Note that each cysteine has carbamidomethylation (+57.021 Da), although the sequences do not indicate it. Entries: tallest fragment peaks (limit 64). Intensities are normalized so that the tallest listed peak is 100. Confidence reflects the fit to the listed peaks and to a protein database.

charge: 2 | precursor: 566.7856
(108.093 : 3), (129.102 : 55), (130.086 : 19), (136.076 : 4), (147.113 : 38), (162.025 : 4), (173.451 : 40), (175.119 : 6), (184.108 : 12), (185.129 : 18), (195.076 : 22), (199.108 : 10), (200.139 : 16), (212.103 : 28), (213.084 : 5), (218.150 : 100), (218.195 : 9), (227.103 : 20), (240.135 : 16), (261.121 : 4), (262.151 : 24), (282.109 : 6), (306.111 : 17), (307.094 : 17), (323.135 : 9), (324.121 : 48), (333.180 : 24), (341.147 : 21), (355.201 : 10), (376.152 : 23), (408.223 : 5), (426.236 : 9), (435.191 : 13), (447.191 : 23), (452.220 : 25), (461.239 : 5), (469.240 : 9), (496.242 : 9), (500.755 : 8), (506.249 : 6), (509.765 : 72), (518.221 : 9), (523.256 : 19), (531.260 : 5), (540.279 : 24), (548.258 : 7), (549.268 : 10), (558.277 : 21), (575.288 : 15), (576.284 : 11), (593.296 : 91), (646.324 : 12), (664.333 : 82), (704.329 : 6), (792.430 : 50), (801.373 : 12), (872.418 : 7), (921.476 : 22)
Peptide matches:
1) NPEKAPYDAK, 0.99
Molecular formula: C50H77N13O17
Mass error: +0.5 ppm
Bonds covered: 9 of 9
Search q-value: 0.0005
Source protein: ABC transporter, solute-binding protein (HMPREF0397_0121, D5RA86)
Precursor neutral mass: 1131.557 Da
Order taken from the database: none
Explained peaks: 147.113 (y1), 218.150 (y2), 333.180 (y3), 496.242 (y4), 593.296 (y5), 664.333 (y6), 792.430 (y7), 921.476 (y8), 461.239 (y8++), 509.765 (y9++), 212.103 (b2), 341.147 (b3), 469.240 (b4), 540.279 (b5), 129.102 (y1-H2O), 130.086 (y1-NH3), 200.139 (y2-H2O), 575.288 (y5-H2O), 646.324 (y6-H2O), 500.755 (y9-H2O++), 195.076 (b2-NH3), 323.135 (b3-H2O), 324.121 (b3-NH3), 452.220 (b4-NH3), 523.256 (b5-NH3), 184.108 (a2), 558.277 (prec-NH3++), 199.108 (internal PE-CO), 227.103 (internal PE), 355.201 (internal PEK), 376.152 (internal PYD), 426.236 (internal PEKA), 447.191 (internal APYD), 136.076 (imm Y)

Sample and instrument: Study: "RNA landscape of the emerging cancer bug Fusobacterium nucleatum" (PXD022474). Origin (species): Fusobacterium nucleatum subsp. nucleatum ATCC 23726. Sample details: strain: ATCC 23726. Protease used: trypsin. Fragmentation was carried out by HCD, with Orbitrap Fusion as the instrument.